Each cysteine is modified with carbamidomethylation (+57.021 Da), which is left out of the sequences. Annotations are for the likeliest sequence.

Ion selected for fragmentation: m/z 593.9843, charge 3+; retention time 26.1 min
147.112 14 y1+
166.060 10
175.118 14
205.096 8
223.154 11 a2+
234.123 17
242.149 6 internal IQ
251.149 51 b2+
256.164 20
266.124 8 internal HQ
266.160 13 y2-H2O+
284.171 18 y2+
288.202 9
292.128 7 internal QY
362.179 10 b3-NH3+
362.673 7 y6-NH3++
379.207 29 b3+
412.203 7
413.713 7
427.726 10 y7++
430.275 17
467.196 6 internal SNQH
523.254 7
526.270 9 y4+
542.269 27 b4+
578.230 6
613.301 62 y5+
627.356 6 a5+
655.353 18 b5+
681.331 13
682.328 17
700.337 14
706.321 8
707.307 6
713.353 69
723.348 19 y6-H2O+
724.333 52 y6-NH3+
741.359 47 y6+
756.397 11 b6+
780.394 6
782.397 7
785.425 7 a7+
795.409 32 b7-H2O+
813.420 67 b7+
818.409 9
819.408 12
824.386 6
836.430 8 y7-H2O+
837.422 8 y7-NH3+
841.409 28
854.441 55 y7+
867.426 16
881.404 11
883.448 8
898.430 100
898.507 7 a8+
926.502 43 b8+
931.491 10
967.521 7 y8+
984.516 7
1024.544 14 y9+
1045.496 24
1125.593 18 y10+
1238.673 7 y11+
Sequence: LHQYITGIIQSNQHK [0.99]
PTMs: none
Explained intensity: 59%
Bonds covered: 12 of 14
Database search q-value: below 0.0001
Source protein: Transposase IS200-family protein (Fjoh_4151, A5FCA3)
Position in protein: 34-48
Residues the ladder does not order: L1-H2, N12-Q13

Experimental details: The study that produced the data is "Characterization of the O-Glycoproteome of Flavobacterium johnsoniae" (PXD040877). Sample origin: Flavobacterium johnsoniae UW101. Sample conditions: strain: UW101; material: soluble fraction; extract: SDS-PAGE gel bands, trypsin digest. Digestion was done with trypsin. The experiment used Orbitrap Fusion Lumos as its mass spectrometer.